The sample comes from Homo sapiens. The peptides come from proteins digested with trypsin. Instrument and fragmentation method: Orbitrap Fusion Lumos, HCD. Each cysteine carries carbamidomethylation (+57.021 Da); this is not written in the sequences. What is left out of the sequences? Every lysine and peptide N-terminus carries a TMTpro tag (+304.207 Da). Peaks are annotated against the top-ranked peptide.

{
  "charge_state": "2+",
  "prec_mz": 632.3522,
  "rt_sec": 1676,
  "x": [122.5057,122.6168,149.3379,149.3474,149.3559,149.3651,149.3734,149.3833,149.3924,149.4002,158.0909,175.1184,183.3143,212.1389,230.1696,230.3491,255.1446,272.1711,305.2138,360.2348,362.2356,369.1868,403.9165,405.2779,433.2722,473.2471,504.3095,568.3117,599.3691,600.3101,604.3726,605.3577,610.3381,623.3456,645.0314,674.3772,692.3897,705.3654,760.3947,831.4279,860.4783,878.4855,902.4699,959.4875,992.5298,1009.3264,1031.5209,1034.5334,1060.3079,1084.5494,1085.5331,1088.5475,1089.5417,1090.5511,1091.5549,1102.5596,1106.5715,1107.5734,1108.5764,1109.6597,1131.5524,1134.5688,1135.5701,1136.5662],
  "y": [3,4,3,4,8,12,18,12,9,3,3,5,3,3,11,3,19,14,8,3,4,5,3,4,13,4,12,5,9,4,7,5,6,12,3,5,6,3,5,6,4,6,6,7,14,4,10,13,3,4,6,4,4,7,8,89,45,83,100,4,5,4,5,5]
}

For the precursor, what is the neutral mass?
1262.690 Da, from (m/z − 1.00728) × 2.

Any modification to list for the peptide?
No, none to report.

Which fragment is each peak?
175.1184 [y1] | 272.1711 [y2] | 473.2471 [y4] | 760.3947 [y7] | 831.4279 [y8] | 902.4699 [y9] | 362.2356 [b1] | 433.2722 [b2] | 504.3095 [b3] | 605.3577 [b4] | 692.3897 [b5] | 878.4855 [b7] | 992.5298 [b8] | 158.0909 [y1-NH3] | 255.1446 [y2-NH3] | 369.1868 [y3-NH3] | 674.3772 [b5-H2O] | 860.4783 [b7-H2O] | 405.2779 [a2] | 623.3456 [p-H2O²⁺] | 305.2138 [tag ion]

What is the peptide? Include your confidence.
GAATSVSNPR, probability 99%

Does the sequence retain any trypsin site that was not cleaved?
No missed sites.

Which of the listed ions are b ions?
b1, b2, b3, b4, b5, b7 and b8.

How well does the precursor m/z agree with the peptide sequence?
The m/z calculates to 632.3525, so the error is -0.4 ppm.